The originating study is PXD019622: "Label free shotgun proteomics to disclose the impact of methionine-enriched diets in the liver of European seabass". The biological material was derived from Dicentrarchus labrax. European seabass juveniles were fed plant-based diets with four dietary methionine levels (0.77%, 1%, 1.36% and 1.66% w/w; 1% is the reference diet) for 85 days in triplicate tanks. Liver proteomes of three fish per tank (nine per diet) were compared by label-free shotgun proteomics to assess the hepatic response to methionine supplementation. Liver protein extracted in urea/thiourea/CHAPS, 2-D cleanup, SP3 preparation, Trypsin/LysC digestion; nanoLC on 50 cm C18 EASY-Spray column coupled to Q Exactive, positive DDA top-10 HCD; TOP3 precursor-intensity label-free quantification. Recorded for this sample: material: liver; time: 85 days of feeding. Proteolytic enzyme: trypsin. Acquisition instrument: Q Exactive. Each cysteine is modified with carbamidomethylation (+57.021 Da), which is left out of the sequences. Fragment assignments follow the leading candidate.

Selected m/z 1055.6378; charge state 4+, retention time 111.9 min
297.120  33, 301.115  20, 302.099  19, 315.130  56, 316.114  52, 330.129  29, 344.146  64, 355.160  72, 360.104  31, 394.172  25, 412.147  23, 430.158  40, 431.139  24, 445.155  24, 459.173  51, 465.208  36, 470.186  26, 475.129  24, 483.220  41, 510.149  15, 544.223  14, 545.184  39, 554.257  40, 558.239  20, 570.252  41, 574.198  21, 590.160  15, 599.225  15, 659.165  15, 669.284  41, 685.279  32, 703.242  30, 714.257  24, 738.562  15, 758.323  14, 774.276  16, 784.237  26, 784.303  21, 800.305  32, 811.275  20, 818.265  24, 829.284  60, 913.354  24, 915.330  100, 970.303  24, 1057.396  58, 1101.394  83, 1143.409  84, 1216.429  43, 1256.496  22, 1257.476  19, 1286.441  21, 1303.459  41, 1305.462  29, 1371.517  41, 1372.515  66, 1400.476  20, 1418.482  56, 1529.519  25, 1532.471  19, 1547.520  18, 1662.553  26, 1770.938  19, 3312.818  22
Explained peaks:
| m/z | ion |
|---|---|
| 570.25 | y5+ |
| 685.28 | y6+ |
| 800.31 | y7+ |
| 915.33 | y8+ |
| 1101.39 | y10+ |
| 1216.43 | y11+ |
| 1303.46 | y12+ |
| 1418.48 | y13+ |
| 1547.52 | y14+ |
| 1662.55 | y15+ |
| 315.13 | b4+ |
| 483.22 | b6+ |
| 554.26 | b7+ |
| 669.28 | b8+ |
| 913.35 | b10+ |
| 1143.41 | b12+ |
| 1256.50 | b13+ |
| 1371.52 | b14+ |
| 1400.48 | y13-H2O+ |
| 1529.52 | y14-H2O+ |
| 297.12 | b4-H2O+ |
| 394.17 | b5-H2O+ |
| 465.21 | b6-H2O+ |
| 301.12 | GQD internal |
| 302.10 | ADD internal |
| 316.11 | DAE internal |
| 330.13 | DDV internal |
| 344.15 | DDL internal |
| 355.16 | PAAD internal |
| 360.10 | DDE internal |
| 430.16 | DEGQ internal |
| 431.14 | ADDE internal |
| 445.16 | DDVD internal |
| 459.17 | DDLD internal |
| 470.19 | PAADD internal |
| 475.13 | DDED internal |
| 1372.52 | b14+ isotope |
Proposed peptide: EGGAPAADDEDDLDAEDLDDVDEGQDEDSDGEDDDGHDEL
Match confidence: probable, 90%
PTMs: none
Elemental formula: C163H235N43O89
Share of listed intensity explained: 70%
Cleavages seen: 18 of 39
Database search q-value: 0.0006
Taxon: Dicentrarchus labrax
Order not fixed by the main ion series: E1-A4, P5-A6, D9-E10, A15-Q25, G31-E32, G36-L40